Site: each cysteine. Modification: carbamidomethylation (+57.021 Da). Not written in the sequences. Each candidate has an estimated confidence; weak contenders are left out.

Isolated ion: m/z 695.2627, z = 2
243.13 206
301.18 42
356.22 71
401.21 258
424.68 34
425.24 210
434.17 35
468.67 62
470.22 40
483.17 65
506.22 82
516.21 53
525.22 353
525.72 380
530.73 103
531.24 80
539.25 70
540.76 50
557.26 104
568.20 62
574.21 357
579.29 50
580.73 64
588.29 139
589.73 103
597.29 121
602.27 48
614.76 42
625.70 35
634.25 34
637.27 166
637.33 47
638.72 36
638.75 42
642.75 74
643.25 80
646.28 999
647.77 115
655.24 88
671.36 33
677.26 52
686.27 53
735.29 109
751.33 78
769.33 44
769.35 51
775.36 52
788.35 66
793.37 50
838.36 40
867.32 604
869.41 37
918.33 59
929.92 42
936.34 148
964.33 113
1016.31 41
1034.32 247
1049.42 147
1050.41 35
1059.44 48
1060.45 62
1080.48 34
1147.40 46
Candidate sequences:
1. LEIS(+79.97)PDSS(+79.97)PER 95%
Elemental formula: C51H86N14O27P2
Matched intensity: 66%
Backbone bonds with an ion: 7 of 10
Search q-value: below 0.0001
Protein: Plakophilin-2 (PKP2, Q99959)
Position in protein: 148-158
Protein's organism: Homo sapiens
Measured neutral mass: 1388.511 Da
Marked peaks: 243.13 b2, 356.22 b3, 401.21 y3, 425.24 b4-H3PO4, 468.67 y8-H3PO4^2, 470.22 y4-H3PO4, 525.22 y9-H3PO4^2, 525.72 y9-H3PO4^2 isotope, 557.26 y5-H3PO4, 568.20 y4, 574.21 y9^2, 589.73 y10-H3PO4^2, 602.27 b5-H2O, 638.72 y10^2, 646.28 p-H3PO4^2, 655.24 y5, 686.27 p-H2O^2, 735.29 b6, 769.35 y7-H3PO4, 867.32 y7, 936.34 y8-H3PO4, 1016.31 y8-H2O, 1034.32 y8, 1049.42 y9-H3PO4, 1147.40 y9

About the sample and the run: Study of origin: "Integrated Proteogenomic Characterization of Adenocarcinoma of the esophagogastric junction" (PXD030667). The biological material was derived from Homo sapiens. Proteolytic enzyme: trypsin. These spectra were measured on autoflex.